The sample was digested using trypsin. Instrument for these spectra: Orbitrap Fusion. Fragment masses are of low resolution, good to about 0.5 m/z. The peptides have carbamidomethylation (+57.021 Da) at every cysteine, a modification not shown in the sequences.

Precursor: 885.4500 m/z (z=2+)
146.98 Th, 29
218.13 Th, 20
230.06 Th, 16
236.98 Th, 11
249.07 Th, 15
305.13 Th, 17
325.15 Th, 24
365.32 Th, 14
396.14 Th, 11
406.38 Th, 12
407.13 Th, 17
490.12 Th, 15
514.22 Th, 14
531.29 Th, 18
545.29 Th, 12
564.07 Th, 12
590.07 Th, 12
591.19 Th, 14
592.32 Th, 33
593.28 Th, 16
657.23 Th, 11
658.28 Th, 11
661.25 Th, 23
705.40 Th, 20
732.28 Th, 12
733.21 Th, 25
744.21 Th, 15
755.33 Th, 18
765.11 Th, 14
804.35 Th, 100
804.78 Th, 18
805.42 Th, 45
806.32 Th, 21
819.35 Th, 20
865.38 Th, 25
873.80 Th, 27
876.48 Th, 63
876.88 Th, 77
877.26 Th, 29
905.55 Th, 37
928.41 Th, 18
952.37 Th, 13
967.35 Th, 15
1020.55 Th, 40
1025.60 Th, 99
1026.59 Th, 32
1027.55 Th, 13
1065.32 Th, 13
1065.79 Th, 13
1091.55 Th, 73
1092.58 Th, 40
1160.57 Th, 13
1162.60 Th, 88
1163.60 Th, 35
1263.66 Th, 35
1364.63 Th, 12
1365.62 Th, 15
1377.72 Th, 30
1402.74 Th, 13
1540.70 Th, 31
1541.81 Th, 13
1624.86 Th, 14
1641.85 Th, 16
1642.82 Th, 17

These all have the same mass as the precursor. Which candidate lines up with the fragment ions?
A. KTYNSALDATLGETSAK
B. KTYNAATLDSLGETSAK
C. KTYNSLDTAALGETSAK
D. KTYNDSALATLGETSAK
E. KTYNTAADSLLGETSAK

Result: E, KTYNTAADSLLGETSAK.

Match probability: 99%
Ions assigned:
146.98: y1
218.13: y2
230.06: b2
305.13: y3
365.32: a3
406.38: y4
490.12: b4-NH3
590.07: b11++
591.19: b5-NH3
592.32: y6
593.28: y6 isotope
705.40: y7
865.38: b8
876.88: prec-H2O++
905.55: y9
952.37: b9
1020.55: y10
1091.55: y11
1092.58: y11 isotope
1160.57: b11-H2O
1162.60: y12
1163.60: y12 isotope
1263.66: y13
1364.63: b13
1377.72: y14
1540.70: y15
1541.81: y15 isotope
1624.86: y16-NH3
1641.85: y16
1642.82: y16 isotope